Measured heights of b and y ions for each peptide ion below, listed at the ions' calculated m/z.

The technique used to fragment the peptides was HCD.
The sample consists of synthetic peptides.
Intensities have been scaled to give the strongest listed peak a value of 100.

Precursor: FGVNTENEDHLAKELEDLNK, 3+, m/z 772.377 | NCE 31
m/z = 147.113 | y = 22 | label = y1
m/z = 205.097 | y = 100 | label = b2
m/z = 261.156 | y = 47 | label = y2
m/z = 304.166 | y = 23 | label = b3
m/z = 374.240 | y = 36 | label = y3
m/z = 418.208 | y = 12 | label = b4
m/z = 489.267 | y = 26 | label = y4
m/z = 494.769 | y = 2 | label = y8 2+
m/z = 519.256 | y = 3 | label = b5
m/z = 530.288 | y = 3 | label = y9 2+
m/z = 572.239 | y = 3 | label = b10 2+
m/z = 586.830 | y = 4 | label = y10 2+
m/z = 618.309 | y = 13 | label = y5
m/z = 648.299 | y = 3 | label = b6
m/z = 655.359 | y = 25 | label = y11 2+
m/z = 712.873 | y = 9 | label = y12 2+
m/z = 731.393 | y = 19 | label = y6
m/z = 762.342 | y = 3 | label = b7
m/z = 777.394 | y = 6 | label = y13 2+
m/z = 834.415 | y = 35 | label = y14 2+
m/z = 860.436 | y = 22 | label = y7
m/z = 898.937 | y = 39 | label = y15 2+
m/z = 949.461 | y = 55 | label = y16 2+
m/z = 988.531 | y = 18 | label = y8
m/z = 1006.482 | y = 83 | label = y17 2+
m/z = 1056.016 | y = 12 | label = y18 2+
m/z = 1059.568 | y = 31 | label = y9
m/z = 1084.527 | y = 30 | label = y19 2+
m/z = 1085.008 | y = 24 | label = b19 2+
m/z = 1172.652 | y = 13 | label = y10
m/z = 1309.711 | y = 9 | label = y11
m/z = 1327.591 | y = 2 | label = b12
m/z = 1424.738 | y = 5 | label = y12
m/z = 1667.823 | y = 2 | label = y14

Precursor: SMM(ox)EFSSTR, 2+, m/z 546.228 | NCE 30
m/z = 175.119 | y = 28 | label = y1
m/z = 219.080 | y = 20 | label = b2
m/z = 276.167 | y = 4 | label = y2
m/z = 363.199 | y = 18 | label = y3
m/z = 366.115 | y = 13 | label = b3
m/z = 437.192 | y = 24 | label = y7 2+
m/z = 450.231 | y = 49 | label = y4
m/z = 495.158 | y = 10 | label = b4
m/z = 502.712 | y = 12 | label = y8 2+
m/z = 597.299 | y = 97 | label = y5
m/z = 726.342 | y = 100 | label = y6
m/z = 729.258 | y = 4 | label = b6
m/z = 873.377 | y = 57 | label = y7

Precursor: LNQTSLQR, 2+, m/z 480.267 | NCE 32
m/z = 175.119 | y = 31 | label = y1
m/z = 228.134 | y = 41 | label = b2
m/z = 252.150 | y = 5 | label = y4 2+
m/z = 303.178 | y = 25 | label = y2
m/z = 356.193 | y = 12 | label = b3
m/z = 366.704 | y = 5 | label = y6 2+
m/z = 416.262 | y = 13 | label = y3
m/z = 423.725 | y = 9 | label = y7 2+
m/z = 503.294 | y = 73 | label = y4
m/z = 604.341 | y = 97 | label = y5
m/z = 732.400 | y = 100 | label = y6
m/z = 846.443 | y = 36 | label = y7

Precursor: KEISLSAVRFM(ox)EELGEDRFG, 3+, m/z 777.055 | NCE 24
m/z = 223.108 | y = 5 | label = y2
m/z = 258.145 | y = 17 | label = b2
m/z = 371.229 | y = 26 | label = b3
m/z = 379.209 | y = 16 | label = y3
m/z = 458.261 | y = 6 | label = b4
m/z = 492.795 | y = 7 | label = b9 2+
m/z = 494.236 | y = 14 | label = y4
m/z = 571.345 | y = 16 | label = b5
m/z = 639.847 | y = 7 | label = b11 2+
m/z = 680.300 | y = 11 | label = y6
m/z = 704.369 | y = 5 | label = b12 2+
m/z = 751.341 | y = 11 | label = y12 2+
m/z = 768.890 | y = 19 | label = b13 2+
m/z = 793.384 | y = 8 | label = y7
m/z = 800.875 | y = 13 | label = y13 2+
m/z = 836.393 | y = 17 | label = y14 2+
m/z = 879.909 | y = 64 | label = y15 2+
m/z = 918.464 | y = 12 | label = b16 2+
m/z = 936.451 | y = 26 | label = y16 2+
m/z = 979.967 | y = 63 | label = y17 2+
m/z = 1036.510 | y = 92 | label = y18 2+
m/z = 1101.031 | y = 100 | label = y19 2+

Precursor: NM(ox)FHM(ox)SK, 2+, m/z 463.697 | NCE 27
m/z = 147.113 | y = 10 | label = y1
m/z = 234.145 | y = 13 | label = y2
m/z = 262.086 | y = 57 | label = b2
m/z = 333.157 | y = 8 | label = y5 2+
m/z = 381.180 | y = 31 | label = y3
m/z = 406.675 | y = 40 | label = y6 2+
m/z = 409.154 | y = 5 | label = b3
m/z = 518.239 | y = 53 | label = y4
m/z = 546.213 | y = 10 | label = b4
m/z = 665.308 | y = 100 | label = y5
m/z = 693.248 | y = 7 | label = b5
m/z = 780.280 | y = 3 | label = b6
m/z = 812.343 | y = 7 | label = y6